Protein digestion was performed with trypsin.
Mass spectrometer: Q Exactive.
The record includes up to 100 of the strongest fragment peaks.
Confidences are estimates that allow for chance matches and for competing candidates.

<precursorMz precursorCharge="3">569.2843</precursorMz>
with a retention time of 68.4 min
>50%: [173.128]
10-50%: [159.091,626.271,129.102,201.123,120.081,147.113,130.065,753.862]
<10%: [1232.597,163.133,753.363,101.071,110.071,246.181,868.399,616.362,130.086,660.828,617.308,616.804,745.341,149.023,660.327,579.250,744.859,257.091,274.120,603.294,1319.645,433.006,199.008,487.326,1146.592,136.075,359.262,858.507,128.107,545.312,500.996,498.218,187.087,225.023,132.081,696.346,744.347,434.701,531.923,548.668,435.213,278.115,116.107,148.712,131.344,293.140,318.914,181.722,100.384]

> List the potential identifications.
#1 TVWSSGDDK(+114.04)EQLVK (firm, 99%)

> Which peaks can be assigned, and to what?
  173.13 a2
  159.09 immonium W
  129.10 y1-H2O
  201.12 b2
  147.11 y1
  753.86 y12^2 isotope
  1232.60 y10
  753.36 y12^2
  101.07 immonium Q
  246.18 y2
  616.36 y5
  130.09 y1-NH3
  660.83 y11^2 isotope
  617.31 y10^2 isotope
  616.80 y10^2
  660.33 y11^2
  744.86 y12-NH3^2
  274.12 WS internal
  1319.65 y11
  487.33 y4
  359.26 y3
  858.51 y6
  744.35 y12-H2O^2

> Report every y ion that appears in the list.
y1, y2, y3, y4, y5, y6, y10, y11 and y12.